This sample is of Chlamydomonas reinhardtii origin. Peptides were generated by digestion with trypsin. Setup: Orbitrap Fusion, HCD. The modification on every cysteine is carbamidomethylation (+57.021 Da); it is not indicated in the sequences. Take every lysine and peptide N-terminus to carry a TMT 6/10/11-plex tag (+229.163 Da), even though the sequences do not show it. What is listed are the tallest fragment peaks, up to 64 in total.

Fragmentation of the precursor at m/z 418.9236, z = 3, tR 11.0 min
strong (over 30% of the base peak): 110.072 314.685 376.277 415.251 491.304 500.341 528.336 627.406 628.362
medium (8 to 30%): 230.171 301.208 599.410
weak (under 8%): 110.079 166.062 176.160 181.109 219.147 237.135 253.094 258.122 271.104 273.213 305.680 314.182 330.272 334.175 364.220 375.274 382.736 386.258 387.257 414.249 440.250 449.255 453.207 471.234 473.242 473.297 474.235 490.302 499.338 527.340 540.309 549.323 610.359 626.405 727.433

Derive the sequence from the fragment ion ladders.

For precursor m/z 418.9236 and charge 3+: neutral mass 1253.749 Da.

With water plus a proton (19.018) as the starting point, the y ladder from the C-terminus reads:
y1 376.277: +357.259 = K(+229.16)
y2 491.304: +115.027 = D
y3 628.362: +137.058 = H
y4 727.433: +99.071 = V
MH+ exceeds the last y ion by 527.32, corresponding to residues not identified by this step

With a proton (1.007) as the starting point, the b ladder from the N-terminus reads:
b1 301.208: +300.201 = A with the terminal +229.16
b2 415.251: +114.043 = N
b3 528.336: +113.085 = L/I
b4 627.406: +99.070 = V
MH+ less water exceeds the last b ion by 609.34, corresponding to residues not identified by this step

Sequence matched: ANLVHDK (theoretical mass 1253.750 Da). These steps cannot tell L from I.

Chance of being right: 99%
Marked peaks:
H immonium 110.072
cleaved tag 230.171
int VH 237.135
int HD 253.094
a1 273.213
b1 301.208
y3-H2O(2+) 305.680
y3(2+) 314.685
y4(2+) 364.220
y1 376.277
b5(2+) 382.736
a2 387.257
b2 415.251
b6(2+) 440.250
y2-H2O 473.297
y2 491.304
a3 500.341
b3 528.336
a4 599.410
y3-H2O 610.359
b4 627.406
y3 628.362
y4 727.433